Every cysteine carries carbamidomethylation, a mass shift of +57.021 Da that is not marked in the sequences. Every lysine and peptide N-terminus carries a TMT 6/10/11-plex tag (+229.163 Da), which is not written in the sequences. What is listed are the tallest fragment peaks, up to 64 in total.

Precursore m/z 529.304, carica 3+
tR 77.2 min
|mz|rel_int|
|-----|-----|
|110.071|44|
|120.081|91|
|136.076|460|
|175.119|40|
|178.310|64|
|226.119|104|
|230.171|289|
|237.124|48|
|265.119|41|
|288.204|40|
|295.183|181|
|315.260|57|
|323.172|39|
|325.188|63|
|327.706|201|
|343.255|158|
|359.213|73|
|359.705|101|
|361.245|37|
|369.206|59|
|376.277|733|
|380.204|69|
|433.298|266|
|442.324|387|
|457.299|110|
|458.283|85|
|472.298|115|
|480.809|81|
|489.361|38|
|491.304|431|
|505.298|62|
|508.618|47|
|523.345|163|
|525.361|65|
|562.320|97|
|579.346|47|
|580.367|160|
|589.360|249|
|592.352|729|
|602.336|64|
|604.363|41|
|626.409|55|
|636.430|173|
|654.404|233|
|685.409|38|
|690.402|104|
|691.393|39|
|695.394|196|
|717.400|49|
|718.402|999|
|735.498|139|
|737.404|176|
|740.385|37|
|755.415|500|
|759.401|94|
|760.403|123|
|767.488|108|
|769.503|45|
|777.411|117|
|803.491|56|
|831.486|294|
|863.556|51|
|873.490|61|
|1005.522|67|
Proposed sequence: IVM(ox)ELYTDK
Confidence: almost certain, 99%
Formula: C66[13C]8H122N12[15N]2O21S
Bonds covered: 8 of 8
Annotated peaks:
immonium Y 136.076
whole tag 230.171
internal-YT-28 237.124
internal-YT 265.119
a1 315.260
b1 343.255
y4-18(2+) 369.206
y1 376.277
b2 442.324
y2 491.304
b3-64 525.361
b3 589.360
y3 592.352
b4-64 654.404
a4 690.402
b4 718.402
y4-18 737.404
y4 755.415
b5-64 767.488
a5 803.491
b5 831.486
Probable second peptide in the scan: AFGGQSLDFGK (3+, m/z 528.97): y2 433.298, b3 505.298, b4 562.320, y3 580.367, y4 695.394, b6 777.411, b8 1005.522

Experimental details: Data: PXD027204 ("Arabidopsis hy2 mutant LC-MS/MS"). The material is from Arabidopsis thaliana. Experimental condition: strain: Col-4; material: seedlings; genotype: wild type; medium: half-strength Murashige and Skoog, 1% sucrose, agar; fraction: 5. Peptides were produced with trypsin as the protease. Fragment spectra were generated by HCD and measured on Orbitrap Fusion Lumos.